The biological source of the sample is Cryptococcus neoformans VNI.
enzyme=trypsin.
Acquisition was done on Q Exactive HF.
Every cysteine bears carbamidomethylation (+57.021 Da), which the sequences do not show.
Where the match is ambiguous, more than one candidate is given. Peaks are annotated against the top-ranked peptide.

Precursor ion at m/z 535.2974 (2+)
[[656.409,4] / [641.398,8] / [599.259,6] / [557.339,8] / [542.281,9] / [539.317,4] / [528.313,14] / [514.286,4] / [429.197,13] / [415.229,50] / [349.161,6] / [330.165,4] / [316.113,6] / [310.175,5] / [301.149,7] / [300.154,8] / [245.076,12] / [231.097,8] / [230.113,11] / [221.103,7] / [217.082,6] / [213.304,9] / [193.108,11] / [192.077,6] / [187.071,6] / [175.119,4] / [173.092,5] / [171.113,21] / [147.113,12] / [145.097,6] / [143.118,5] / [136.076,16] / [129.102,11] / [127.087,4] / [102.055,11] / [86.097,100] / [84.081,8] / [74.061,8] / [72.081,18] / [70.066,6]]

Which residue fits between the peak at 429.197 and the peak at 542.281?
The observed gap, 113.084, agrees with the residue mass of leucine or isoleucine (L/I), 113.084.

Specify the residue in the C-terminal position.
Lysine, K.

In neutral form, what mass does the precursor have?
Take the m/z, subtract 1.00728, multiply what remains by 2, and you get 1068.580 Da.

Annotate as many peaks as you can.
| m/z | ion |
|---|---|
| 147.11 | y1 +K |
| 415.23 | y4 +PNG |
| 528.31 | y5 +I |
| 641.40 | y6 +I |
| 171.11 | b2 +IG |
| 300.15 | b3 +E |
| 429.20 | b4 +E |
| 542.28 | b5 +I |
| 129.10 | y1-18 |
| 301.15 | y3-17 |
| 143.12 | a2 |
| 514.29 | a5 |
| 187.07 | internal-GE |
| 316.11 | internal-GEE |
| 70.07 | P immonium |
| 84.08 | K-17 immonium |
| 86.10 | L/I immonium |
| 102.06 | E immonium |

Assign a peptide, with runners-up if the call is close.
IGEEIIPNGK, confident